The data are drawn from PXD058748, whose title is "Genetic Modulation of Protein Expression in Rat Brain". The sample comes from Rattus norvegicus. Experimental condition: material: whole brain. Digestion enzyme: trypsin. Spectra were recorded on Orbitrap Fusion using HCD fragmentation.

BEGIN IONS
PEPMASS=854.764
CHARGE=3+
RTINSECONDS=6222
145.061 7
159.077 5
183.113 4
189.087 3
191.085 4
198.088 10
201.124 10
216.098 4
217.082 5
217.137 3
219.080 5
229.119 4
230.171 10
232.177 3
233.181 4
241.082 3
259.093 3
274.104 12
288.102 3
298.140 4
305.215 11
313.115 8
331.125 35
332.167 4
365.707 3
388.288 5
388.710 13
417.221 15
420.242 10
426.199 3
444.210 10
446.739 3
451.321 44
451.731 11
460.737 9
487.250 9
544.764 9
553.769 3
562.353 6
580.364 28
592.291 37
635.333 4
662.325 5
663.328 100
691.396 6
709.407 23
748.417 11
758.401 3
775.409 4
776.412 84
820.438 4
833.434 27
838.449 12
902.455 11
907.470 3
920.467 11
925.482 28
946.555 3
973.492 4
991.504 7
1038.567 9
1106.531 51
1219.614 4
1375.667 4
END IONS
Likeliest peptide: [TMTpro]-DGDAIGSADLSSMLSEEEK[TMTpro]
Posterior probability: 99%
Modified residues: a TMTpro tag on the N-terminus and a TMTpro tag on K19
Molecular formula: C94[13C]14H178N22[15N]4O42S
Calculated mass: 2561.2664 Da
Intensity explained: 82%
Organism: Rattus norvegicus
Stretches of unproven order: G2-D3, S11-M13
Matched peaks: 145.061 -> int. GS, 159.077 -> int. SA, 183.113 -> int. LS-H2O, 189.087 -> int. SE-CO, 191.085 -> int. SM-CO, 198.088 -> int. GSA-H2O, 201.124 -> int. LS, 216.098 -> int. GSA, 217.082 -> int. SE, 219.080 -> int. SM, 229.119 -> int. DL, 241.082 -> int. EE-H2O, 259.093 -> int. EE, 274.104 -> int. SAD, 305.215 -> intact tag, 331.125 -> int. GSAD, 332.167 -> int. SML, 420.242 -> b1, 451.321 -> y1, 562.353 -> y2-H2O, 580.364 -> y2, 592.291 -> b3, 635.333 -> a4, 663.328 -> b4, 691.396 -> y3-H2O, 709.407 -> y3, 748.417 -> a5, 758.401 -> b5-H2O, 776.412 -> b5, 820.438 -> y4-H2O, 833.434 -> b6, 838.449 -> y4, 902.455 -> b7-H2O, 907.470 -> y5-H2O, 920.467 -> b7, 925.482 -> y5, 973.492 -> b8-H2O, 991.504 -> b8, 1038.567 -> y6, 1106.531 -> b9, 1219.614 -> b10, 1375.667 -> b12-H2O